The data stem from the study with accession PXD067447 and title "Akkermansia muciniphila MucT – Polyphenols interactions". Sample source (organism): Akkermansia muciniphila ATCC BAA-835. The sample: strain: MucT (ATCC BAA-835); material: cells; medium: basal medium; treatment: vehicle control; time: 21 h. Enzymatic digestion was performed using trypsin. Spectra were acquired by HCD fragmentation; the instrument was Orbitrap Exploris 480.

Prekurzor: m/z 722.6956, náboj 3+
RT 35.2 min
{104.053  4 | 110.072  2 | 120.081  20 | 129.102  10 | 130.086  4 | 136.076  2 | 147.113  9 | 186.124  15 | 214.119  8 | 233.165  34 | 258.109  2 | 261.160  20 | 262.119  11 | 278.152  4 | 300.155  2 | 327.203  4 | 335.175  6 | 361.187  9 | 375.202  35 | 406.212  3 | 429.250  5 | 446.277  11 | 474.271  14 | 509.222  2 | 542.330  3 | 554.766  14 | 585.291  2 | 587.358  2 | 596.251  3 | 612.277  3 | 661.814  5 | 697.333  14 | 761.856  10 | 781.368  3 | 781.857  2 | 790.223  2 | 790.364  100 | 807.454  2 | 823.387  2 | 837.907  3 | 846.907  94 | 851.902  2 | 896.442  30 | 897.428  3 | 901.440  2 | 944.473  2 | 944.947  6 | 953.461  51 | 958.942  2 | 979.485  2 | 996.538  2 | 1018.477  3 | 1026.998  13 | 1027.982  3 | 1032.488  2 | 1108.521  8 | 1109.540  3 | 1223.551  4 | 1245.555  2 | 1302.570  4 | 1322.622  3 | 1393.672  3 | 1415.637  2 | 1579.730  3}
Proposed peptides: {"IFNVLGEAVDERGGLSCAGMK": "firm, 99%"}
Chemical formula: C92H152N26O30S2 | Error: +1.9 ppm | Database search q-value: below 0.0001 | Protein match: ATP synthase subunit beta (atpD, B2UNX4) | Protein positions: 95-115 | Residues the ladder does not order: G13-L15
Peak assignments: 104.053 -> imm(M), 120.081 -> imm(F), 129.102 -> y1-H2O, 130.086 -> y1-NH3, 147.113 -> y1, 186.124 -> internal NV-CO, 214.119 -> internal NV, 233.165 -> a2, 258.109 -> internal GEA, 261.160 -> b2, 262.119 -> internal FN, 278.152 -> y2, 300.155 -> internal LGE, 327.203 -> internal NVL, 335.175 -> y3, 361.187 -> internal FNV, 375.202 -> b3, 406.212 -> y4, 446.277 -> a4, 474.271 -> b4, 509.222 -> y5, 554.766 -> y11^2, 587.358 -> b5, 596.251 -> y6, 612.277 -> y12^2, 661.814 -> y13^2, 697.333 -> y14^2, 761.856 -> y15^2, 781.857 -> y16-NH3^2, 790.364 -> y16^2, 823.387 -> y9, 837.907 -> y17-H2O^2, 846.907 -> y17^2, 896.442 -> y18^2, 953.461 -> y19^2, 979.485 -> y10, 1018.477 -> y20-NH3^2, 1026.998 -> y20^2, 1108.521 -> y11, 1223.551 -> y12, 1322.622 -> y13, 1579.730 -> y16